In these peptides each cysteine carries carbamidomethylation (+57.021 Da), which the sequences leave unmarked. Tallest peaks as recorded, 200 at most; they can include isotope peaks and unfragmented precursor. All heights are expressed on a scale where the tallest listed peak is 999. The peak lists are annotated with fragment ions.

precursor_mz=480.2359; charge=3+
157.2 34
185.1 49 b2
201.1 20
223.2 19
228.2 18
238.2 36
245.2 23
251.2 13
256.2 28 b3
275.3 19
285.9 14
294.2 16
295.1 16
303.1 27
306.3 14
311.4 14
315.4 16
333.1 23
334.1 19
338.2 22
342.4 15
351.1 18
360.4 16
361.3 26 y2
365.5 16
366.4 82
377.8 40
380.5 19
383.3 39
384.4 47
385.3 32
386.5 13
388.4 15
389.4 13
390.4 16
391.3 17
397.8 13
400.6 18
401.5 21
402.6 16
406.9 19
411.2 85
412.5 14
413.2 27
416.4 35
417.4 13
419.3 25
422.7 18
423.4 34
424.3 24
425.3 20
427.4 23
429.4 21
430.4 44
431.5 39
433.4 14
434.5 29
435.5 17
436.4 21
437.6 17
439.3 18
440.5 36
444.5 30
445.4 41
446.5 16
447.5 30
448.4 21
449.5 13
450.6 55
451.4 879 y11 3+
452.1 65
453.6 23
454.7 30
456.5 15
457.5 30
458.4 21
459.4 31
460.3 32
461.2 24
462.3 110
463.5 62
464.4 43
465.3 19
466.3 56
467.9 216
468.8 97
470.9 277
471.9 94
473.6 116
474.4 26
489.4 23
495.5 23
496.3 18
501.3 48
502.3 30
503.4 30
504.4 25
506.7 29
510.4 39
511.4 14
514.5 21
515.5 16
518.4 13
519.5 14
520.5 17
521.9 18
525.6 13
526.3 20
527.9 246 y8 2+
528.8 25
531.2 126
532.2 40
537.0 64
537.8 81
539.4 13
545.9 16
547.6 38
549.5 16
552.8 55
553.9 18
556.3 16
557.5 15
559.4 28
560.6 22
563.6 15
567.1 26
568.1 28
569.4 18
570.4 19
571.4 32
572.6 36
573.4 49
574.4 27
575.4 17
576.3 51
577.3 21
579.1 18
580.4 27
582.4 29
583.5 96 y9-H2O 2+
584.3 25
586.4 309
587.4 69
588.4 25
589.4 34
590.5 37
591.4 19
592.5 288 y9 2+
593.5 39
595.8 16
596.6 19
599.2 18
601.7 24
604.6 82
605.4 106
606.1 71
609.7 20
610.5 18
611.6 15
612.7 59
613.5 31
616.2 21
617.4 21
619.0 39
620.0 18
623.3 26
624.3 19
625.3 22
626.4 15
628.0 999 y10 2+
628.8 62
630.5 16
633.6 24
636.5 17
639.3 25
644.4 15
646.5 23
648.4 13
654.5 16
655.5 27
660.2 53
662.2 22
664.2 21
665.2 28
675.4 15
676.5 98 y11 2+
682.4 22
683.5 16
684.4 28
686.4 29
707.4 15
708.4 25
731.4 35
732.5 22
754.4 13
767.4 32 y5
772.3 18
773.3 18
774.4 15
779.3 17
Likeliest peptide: SPAESSIYDKWR
Match confidence: high, 99%
Calculated mass: 1437.6888 Da | Share of listed intensity explained: 30% | Backbone bonds with an ion: 6 of 11 | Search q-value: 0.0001 | Neutral mass: 1437.686 Da | Residues whose order the peaks leave open: S5-I7, Y8-K10, W11-R12

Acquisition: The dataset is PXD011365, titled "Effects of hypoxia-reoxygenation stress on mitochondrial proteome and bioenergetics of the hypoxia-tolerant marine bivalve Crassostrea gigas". Sample origin: Magallana gigas. Sample conditions: material: gill mitochondria; extract: phosphoprotein-enriched mitochondrial proteins. Digestion enzyme: trypsin. Low-resolution MS/MS; allow 0.5 m/z on fragment masses.